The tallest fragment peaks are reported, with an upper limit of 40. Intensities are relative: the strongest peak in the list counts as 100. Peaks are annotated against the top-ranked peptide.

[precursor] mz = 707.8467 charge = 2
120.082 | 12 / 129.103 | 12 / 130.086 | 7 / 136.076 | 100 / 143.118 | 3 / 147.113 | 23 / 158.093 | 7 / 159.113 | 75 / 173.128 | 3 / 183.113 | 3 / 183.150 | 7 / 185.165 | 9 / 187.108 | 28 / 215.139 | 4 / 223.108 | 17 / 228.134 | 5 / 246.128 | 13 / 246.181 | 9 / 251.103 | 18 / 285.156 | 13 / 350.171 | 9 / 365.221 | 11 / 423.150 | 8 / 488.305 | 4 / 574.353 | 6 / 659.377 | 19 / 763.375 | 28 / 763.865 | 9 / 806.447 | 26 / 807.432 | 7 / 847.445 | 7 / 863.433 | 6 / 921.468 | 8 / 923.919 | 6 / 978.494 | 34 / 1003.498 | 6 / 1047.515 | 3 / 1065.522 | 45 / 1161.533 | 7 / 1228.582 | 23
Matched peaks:
y1 +K 147.113
y2 +V 246.181
y4 +LE 488.305
y6 +GN 659.377
y7 +F 806.447
y8 +D 921.468
y9 +G 978.494
y10 +S 1065.522
y11 +Y 1228.582
b2 +SV 187.108
b3 +Y 350.171
y1-18 129.103
y1-17 130.086
y10-18 1047.515
a2 159.113
int YS-28 223.108
int NL 228.134
int YS 251.103
int GNL 285.156
int YSGD 423.150
imm F 120.082
imm Y 136.076
Match: SVYSGDFGNLEVK
Reliability: secure, 99%
Chemical formula: C63H95N15O22 | Intensity explained: 78% | Backbone bonds with an ion: 9 of 12 | Order taken from the database: S1-V2, G8-N9, L10-E11

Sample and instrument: Sampled organism(s): Homo sapiens. Sample conditions: material: colorectal tissue, microdissected cells (FFPE); clinical group: adenoma. The peptide ions were fragmented by HCD.